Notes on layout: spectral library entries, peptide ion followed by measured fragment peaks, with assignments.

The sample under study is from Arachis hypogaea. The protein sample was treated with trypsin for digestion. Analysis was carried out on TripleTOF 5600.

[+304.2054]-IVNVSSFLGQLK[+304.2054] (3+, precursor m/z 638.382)
140.030 4
141.093 4
143.099 3
145.100 3
147.113 3
159.102 3
186.088 3
201.180 9
203.184 8
205.191 4
214.117 3
219.189 6
221.193 7
223.201 3
233.163 5
253.076 11
255.085 100
257.093 12
261.157 3
282.185 3
299.176 3
305.199 3
305.212 6 cleaved tag
354.152 20
356.159 4
376.185 5
404.276 3
412.159 5
418.289 12 b1
451.316 33 y1
501.218 6
517.362 7 b2
547.362 3
548.361 65
549.383 4
564.387 6
564.412 6
623.391 3
631.389 10
631.418 13
663.390 9
704.362 3
730.463 4
730.475 4 b4
730.503 3
732.452 3 y4-NH3
745.472 3
749.460 5
749.479 3 y4
749.494 10
776.462 3
799.503 4 b5-H2O
849.381 3
868.528 3
874.499 6
886.499 4
886.529 10 b6-H2O
887.540 4 b6-H2O iso1
905.529 3
923.518 9
923.555 7
924.576 3
1022.610 6
1077.598 4
Confidence in the match: high

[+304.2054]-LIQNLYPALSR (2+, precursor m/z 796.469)
110.068 3
136.074 5 imm(Y)
143.109 5
145.098 3
147.107 4
163.108 4
175.117 6 y1
201.181 10
203.182 3
219.189 6
255.084 5
259.085 3
259.095 7
262.146 4 y2
288.199 3
304.166 2
304.230 3
305.208 5
356.190 4 internal-IQN
370.113 3
418.290 21 b1
419.305 2
451.310 10
486.218 3
503.377 2 a2
526.309 2
531.362 3
531.388 6 b2
534.316 2
538.356 2
543.330 6 y5
546.354 3
561.370 2
659.432 3 b3
706.403 6
730.417 3
743.412 3
773.484 6 b4
800.452 3
819.472 3 y7
886.572 3 b5
893.472 4
933.511 4 y8
986.465 3
1010.563 2
1044.518 6
1049.610 4 b6
1049.659 3
1061.539 5
1061.573 5 y9
1061.610 5
1131.602 3
1145.644 3
1174.645 15 y10
1174.713 2
1175.691 2
1287.710 11
1287.770 8
1288.740 5
1371.765 2
1373.749 3
1447.885 3
1573.917 5
1591.937 100 p
Confidence in the match: high